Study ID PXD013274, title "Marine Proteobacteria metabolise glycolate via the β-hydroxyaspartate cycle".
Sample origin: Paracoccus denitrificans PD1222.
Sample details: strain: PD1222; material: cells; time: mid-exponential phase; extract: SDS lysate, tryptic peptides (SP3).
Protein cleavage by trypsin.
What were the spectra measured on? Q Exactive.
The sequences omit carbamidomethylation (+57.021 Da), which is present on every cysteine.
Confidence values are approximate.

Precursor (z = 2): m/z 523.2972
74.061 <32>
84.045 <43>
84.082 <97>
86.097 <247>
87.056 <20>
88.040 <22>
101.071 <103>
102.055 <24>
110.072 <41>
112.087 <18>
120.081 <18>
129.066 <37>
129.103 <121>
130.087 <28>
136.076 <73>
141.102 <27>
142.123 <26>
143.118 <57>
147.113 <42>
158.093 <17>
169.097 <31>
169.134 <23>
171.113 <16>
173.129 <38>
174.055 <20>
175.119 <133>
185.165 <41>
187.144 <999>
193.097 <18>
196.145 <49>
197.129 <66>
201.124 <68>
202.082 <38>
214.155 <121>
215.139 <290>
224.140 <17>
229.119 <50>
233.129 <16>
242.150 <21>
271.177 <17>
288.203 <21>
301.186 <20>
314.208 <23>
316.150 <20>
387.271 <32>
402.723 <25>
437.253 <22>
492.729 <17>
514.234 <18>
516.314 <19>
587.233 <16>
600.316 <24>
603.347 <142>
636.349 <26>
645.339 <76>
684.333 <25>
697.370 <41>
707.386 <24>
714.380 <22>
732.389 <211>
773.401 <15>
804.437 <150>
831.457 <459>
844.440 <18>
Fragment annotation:
| m/z | ion |
|---|---|
| 187.14 | a2 |
| 831.46 | y7 |
| 215.14 | b2 |
| 86.10 | imm. L/I |
| 732.39 | y6 |
| 603.35 | y5 |
| 175.12 | y1 |
| 201.12 | int. VE-CO |
| 197.13 | b2-H2O |
| 229.12 | int. VE |
| 84.05 | imm. E-H2O |
| 74.06 | a1 |
| 387.27 | y3 |
| 102.06 | imm. E |
| 314.21 | b3 |
| 714.38 | y6-H2O |
| 288.20 | y2 |
| 316.15 | int. VES |
| 516.31 | y4 |
| 112.09 | imm. R-NH3 |
| 271.18 | y2-NH3 |
| 158.09 | y1-NH3 |
Best candidate: TIVESEVLR [low]; or TIVESEVIR [low]
The sequence fits with Ile and with Leu.